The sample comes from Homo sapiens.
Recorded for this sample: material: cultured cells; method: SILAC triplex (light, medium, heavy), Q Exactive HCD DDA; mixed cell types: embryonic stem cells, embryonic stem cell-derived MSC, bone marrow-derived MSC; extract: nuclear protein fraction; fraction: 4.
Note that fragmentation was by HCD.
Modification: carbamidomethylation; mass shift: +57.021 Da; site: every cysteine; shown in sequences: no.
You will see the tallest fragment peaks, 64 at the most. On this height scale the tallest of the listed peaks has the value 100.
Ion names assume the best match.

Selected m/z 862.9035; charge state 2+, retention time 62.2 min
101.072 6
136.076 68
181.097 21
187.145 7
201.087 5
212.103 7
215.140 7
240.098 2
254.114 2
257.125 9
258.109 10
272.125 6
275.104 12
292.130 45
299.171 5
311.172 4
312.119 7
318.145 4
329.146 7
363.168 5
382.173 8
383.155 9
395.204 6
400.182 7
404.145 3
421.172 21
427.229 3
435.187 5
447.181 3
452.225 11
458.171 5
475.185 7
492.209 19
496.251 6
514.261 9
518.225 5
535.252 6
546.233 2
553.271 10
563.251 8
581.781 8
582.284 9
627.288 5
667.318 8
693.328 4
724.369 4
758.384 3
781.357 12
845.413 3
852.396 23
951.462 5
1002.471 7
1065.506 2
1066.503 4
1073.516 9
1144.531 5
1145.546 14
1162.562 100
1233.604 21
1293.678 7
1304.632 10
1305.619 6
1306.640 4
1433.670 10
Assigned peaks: 395.204 y4 | 452.225 y5 | 553.271 y6 | 667.318 y7 | 781.357 y8 | 852.396 y9 | 951.462 y10 | 1065.506 y11 | 1162.562 y12 | 581.781 y12++ | 1233.604 y13 | 1304.632 y14 | 1433.670 y15 | 292.130 b2 | 421.172 b3 | 492.209 b4 | 563.251 b5 | 382.173 y8-H2O++ | 275.104 b2-NH3 | 404.145 b3-NH3 | 475.185 b4-NH3 | 535.252 a5 | 201.087 EA internal | 212.103 PN internal | 240.098 QE-H2O internal | 254.114 EAA-H2O internal | 258.109 QE internal | 272.125 EAA internal | 311.172 PNV internal | 329.146 QEA internal | 400.182 QEAA internal | 496.251 PNVAN internal | 101.072 imm Q | 136.076 imm Y | 582.284 y12++ iso1
Match: YQEAAPNVANNTGPHAA - very high
Modified residues: none
Molecular formula: C73H109N23O26
Monoisotopic mass: 1723.7914 Da
Error: +0.6 ppm
Bonds covered: 12 of 16
Protein's organism: Homo sapiens
Neutral mass: 1723.792 Da
Order not shown by the fragments: Y1-Q2, P14-A17